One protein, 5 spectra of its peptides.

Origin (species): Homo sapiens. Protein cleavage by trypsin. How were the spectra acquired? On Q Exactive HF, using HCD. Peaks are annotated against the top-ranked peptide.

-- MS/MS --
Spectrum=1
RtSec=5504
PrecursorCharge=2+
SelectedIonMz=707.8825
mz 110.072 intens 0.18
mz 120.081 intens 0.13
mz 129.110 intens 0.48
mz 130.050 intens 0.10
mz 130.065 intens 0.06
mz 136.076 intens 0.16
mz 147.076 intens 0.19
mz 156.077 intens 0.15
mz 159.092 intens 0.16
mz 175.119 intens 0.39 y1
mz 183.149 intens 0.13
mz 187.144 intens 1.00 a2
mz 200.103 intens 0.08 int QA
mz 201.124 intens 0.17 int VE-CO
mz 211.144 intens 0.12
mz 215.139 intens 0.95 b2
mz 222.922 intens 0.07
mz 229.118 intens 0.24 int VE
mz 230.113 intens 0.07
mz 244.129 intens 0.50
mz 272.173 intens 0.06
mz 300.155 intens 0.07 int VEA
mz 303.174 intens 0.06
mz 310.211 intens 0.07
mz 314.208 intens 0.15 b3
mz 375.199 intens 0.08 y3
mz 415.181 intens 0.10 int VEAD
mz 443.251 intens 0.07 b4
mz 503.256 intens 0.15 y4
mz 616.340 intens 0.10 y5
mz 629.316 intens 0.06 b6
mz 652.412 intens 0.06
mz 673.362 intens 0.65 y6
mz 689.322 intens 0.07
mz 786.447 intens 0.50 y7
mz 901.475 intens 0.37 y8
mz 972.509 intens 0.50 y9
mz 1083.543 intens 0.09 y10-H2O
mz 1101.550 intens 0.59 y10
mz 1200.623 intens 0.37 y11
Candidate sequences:
1) TLVEADIGIQAER, 99%

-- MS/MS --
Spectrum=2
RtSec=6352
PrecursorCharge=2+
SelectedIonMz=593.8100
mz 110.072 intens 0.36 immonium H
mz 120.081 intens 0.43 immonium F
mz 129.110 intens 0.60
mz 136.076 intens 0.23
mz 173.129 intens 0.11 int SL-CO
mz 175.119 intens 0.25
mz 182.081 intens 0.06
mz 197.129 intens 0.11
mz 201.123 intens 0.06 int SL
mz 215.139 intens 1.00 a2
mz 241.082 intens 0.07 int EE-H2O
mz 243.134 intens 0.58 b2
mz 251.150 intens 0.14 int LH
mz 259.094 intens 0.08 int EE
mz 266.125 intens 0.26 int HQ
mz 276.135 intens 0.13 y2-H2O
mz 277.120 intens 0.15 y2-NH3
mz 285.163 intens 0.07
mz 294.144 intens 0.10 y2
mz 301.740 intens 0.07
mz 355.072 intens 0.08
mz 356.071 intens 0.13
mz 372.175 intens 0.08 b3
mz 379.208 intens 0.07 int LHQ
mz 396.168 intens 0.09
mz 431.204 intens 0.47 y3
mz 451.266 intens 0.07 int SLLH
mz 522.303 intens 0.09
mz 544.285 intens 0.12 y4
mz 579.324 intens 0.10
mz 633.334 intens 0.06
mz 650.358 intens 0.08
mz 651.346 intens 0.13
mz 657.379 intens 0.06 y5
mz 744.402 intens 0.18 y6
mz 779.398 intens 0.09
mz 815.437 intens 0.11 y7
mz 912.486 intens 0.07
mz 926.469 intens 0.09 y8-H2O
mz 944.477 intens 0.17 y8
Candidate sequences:
1) LEEASLLHQF, 99%

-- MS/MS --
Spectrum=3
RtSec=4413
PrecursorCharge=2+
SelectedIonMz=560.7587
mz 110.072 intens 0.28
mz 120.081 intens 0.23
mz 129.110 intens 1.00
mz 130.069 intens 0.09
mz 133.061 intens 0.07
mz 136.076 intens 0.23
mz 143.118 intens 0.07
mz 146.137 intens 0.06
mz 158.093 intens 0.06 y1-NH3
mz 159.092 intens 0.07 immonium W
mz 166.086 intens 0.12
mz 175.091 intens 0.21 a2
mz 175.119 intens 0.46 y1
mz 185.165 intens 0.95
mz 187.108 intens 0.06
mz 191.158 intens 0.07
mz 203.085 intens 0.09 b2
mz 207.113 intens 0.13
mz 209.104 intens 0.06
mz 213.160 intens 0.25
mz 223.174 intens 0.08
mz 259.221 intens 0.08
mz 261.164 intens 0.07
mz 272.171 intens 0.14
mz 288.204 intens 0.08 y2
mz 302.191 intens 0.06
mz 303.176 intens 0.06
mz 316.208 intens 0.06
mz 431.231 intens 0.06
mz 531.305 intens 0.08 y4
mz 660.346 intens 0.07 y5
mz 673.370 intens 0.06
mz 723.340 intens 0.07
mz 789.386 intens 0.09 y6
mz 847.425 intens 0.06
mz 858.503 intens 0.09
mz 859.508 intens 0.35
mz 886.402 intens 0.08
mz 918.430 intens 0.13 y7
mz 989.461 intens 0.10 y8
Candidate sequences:
1) MAEEEGWIR, 99%

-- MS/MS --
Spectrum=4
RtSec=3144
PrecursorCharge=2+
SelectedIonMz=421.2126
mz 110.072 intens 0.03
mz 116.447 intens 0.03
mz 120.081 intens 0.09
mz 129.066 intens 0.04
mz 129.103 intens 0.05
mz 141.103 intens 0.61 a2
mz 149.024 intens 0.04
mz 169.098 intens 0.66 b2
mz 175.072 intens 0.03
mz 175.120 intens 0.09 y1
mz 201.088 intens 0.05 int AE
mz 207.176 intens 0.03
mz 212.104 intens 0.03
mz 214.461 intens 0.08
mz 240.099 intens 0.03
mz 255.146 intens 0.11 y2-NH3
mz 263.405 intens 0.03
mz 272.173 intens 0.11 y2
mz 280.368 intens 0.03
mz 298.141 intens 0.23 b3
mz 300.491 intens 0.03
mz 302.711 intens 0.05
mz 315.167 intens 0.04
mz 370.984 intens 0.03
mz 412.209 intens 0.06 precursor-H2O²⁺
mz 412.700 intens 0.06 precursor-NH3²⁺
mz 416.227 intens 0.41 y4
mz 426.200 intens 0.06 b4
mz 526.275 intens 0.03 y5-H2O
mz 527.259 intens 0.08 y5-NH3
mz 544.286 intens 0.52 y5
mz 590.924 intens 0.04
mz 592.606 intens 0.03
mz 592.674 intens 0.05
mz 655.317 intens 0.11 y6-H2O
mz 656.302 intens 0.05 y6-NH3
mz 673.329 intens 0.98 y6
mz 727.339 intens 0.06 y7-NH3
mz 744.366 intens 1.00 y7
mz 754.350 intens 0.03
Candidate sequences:
1) PAEQGSPR, 99%

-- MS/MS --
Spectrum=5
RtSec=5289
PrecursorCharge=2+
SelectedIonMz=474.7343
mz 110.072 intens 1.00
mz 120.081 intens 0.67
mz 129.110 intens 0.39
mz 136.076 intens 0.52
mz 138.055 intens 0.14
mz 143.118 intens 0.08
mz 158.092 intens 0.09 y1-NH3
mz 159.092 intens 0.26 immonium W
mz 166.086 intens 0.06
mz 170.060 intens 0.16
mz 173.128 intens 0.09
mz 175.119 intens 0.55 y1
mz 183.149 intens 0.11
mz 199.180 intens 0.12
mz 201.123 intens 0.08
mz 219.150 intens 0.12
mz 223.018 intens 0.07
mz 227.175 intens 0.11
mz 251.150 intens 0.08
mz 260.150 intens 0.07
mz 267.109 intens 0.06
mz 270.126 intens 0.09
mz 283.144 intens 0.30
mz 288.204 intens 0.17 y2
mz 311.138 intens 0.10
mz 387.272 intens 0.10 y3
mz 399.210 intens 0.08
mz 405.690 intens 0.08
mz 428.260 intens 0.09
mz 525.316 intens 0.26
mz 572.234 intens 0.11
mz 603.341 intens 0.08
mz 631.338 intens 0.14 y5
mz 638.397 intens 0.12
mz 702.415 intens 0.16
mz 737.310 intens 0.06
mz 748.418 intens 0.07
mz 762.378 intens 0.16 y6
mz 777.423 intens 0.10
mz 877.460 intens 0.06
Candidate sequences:
1) WMEDVIR, 99%

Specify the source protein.
Spectrin beta chain, non-erythrocytic 1 (SPTBN1, Q01082).